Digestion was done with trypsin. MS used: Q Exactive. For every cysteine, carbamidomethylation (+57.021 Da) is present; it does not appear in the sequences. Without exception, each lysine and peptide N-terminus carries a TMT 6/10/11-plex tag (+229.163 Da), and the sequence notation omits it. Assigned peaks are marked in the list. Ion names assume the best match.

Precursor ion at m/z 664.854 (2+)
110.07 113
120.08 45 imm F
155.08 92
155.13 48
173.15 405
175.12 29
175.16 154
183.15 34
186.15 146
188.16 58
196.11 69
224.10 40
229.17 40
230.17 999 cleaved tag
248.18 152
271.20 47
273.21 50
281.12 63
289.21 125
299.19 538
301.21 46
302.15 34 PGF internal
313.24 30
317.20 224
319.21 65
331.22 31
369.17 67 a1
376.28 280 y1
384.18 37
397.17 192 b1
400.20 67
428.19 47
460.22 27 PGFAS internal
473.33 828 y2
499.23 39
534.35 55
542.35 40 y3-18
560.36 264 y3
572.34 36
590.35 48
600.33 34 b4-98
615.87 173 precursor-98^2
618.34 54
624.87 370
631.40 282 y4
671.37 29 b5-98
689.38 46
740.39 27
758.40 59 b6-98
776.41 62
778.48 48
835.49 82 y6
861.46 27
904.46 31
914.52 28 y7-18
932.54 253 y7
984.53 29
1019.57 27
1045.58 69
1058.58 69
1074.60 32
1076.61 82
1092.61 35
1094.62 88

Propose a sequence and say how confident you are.
S[Phospho]PGFASPK
Conf.: 0.99
Other possibilities: none close

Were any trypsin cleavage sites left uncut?
No missed cleavages.

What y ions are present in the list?
y1, y2, y3, y4, y6 and y7.